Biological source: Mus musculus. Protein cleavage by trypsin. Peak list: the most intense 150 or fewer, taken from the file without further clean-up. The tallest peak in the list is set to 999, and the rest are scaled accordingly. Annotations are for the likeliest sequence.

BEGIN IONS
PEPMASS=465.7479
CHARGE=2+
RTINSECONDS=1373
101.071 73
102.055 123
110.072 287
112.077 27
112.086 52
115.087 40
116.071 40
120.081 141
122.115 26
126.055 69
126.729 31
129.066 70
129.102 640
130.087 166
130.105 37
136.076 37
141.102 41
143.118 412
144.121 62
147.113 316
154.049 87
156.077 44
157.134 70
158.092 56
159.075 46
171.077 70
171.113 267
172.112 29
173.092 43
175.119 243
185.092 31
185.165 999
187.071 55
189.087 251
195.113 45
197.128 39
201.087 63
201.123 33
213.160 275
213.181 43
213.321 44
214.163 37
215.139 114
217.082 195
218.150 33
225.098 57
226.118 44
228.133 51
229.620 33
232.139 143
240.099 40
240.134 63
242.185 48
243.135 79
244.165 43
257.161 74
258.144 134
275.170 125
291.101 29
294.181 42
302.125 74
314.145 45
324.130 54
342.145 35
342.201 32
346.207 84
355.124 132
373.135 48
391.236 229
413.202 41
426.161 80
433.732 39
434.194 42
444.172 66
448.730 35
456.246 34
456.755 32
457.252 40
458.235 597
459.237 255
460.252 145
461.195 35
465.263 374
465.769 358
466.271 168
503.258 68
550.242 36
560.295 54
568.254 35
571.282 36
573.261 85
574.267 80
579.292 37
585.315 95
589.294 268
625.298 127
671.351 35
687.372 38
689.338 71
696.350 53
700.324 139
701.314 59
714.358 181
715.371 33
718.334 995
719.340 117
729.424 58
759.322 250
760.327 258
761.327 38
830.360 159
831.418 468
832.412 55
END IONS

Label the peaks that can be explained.
101.071 = imm Q, 102.055 = imm E, 129.102 = y1-H2O, 130.087 = y1-NH3, 130.105 = y1-H2O M+1, 147.113 = y1, 185.165 = a2, 213.160 = b2, 214.163 = b2 M+1, 257.161 = y2-H2O, 258.144 = y2-NH3, 275.170 = y2, 314.145 = internal NAQ, 342.201 = b3, 346.207 = y3, 355.124 = internal EEN-H2O, 373.135 = internal EEN, 444.172 = internal EENA, 460.252 = y4, 568.254 = b5-NH3, 571.282 = y5-H2O, 589.294 = y5, 700.324 = y6-H2O, 701.314 = y6-NH3, 718.334 = y6, 719.340 = y6 M+1, 831.418 = y7

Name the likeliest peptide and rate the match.
VLEENAQK
Match confidence: 99%

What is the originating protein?
Vam6/Vps39-like protein (Vps39, Q8R5L3), residues 807 to 814 (shared; other genes: 1).

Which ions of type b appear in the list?
b2 and b3.

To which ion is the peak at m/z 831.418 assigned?
m/z 831.418: y7, the last 7 residues (LEENAQK), charge 1+.